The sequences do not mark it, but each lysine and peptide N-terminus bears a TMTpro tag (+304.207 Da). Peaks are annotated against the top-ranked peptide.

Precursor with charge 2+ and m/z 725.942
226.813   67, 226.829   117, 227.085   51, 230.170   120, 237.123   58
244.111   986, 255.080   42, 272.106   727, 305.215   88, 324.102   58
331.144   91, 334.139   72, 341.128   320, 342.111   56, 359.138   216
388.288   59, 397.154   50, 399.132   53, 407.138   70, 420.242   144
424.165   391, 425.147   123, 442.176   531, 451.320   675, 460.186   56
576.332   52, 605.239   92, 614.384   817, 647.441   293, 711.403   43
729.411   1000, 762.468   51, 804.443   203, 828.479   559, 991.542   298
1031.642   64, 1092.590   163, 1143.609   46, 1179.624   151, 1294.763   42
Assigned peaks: 451.320 = y1, 647.441 = y3, 804.443 = b5, 420.242 = b1, 305.215 = whole tag, 1031.642 = y7, 576.332 = b3, 762.468 = y4
Best candidate: DGVIDPVK (98%)
PTMs: only the fixed ones; Elemental formula: C53[13C]14H113N11[15N]4O19; Matched intensity: 17%; Backbone bonds with an ion: 5 of 7; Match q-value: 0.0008; Protein: Chaperonin GroEL (groEL, Q6MRI1); Residues: 490-497; Protein's organism: Bdellovibrio bacteriovorus; Precursor neutral mass: 1449.869 Da; Order not fixed by the main ion series: G2-V3, P6-V7

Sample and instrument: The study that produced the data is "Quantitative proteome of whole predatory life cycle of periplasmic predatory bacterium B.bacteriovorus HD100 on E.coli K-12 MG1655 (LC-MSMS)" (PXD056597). The sample is from Bdellovibrio bacteriovorus HD100. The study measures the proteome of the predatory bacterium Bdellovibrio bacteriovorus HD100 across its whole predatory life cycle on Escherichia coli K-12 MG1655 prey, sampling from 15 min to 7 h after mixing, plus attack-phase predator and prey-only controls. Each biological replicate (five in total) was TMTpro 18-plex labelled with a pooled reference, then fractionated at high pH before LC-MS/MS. Sample conditions: strain: HD100 and K-12 MG1655; material: cell pellet; genotype: wild type; medium: Ca/HEPES buffer. The peptides result from digestion with trypsin. Instrument = Orbitrap Fusion Lumos.